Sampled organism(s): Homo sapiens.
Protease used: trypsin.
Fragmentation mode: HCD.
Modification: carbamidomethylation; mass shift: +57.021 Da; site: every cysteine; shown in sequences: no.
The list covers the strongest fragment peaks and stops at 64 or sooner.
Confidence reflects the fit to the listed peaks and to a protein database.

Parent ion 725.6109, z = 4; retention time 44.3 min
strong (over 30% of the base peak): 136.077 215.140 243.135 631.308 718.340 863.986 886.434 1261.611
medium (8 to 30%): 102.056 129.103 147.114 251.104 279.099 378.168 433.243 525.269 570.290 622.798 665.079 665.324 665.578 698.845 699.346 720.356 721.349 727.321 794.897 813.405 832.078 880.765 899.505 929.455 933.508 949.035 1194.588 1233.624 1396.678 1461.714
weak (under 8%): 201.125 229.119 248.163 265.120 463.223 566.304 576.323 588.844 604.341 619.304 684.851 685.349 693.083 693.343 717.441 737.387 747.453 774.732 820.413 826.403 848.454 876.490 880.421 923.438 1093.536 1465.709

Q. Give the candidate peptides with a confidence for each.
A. LEYGDNAEKYKDLVPDNSKTADNATK - very high

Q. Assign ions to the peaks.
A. {"immonium E": 102.056, "y1-18": 129.103, "immonium Y": 136.077, "y1": 147.114, "DL-28 internal": 201.125, "a2": 215.140, "DL internal": 229.119, "b2": 243.135, "y2": 248.163, "y4": 433.243, "b4": 463.223, "y10(2+)": 525.269, "y6": 619.304, "y12-17(2+)": 622.798, "y12(2+)": 631.308, "y24(4+)": 665.079, "y24(4+)+i": 665.324, "y24(4+)+2i": 665.578, "y7": 720.356, "prec-17(4+)": 721.349, "y14(2+)": 737.387, "y21(3+)": 774.732, "y15(2+)": 794.897, "y23(3+)": 832.078, "y8": 848.454, "y24(3+)": 886.434, "y25(3+)": 929.455, "y12": 1261.611}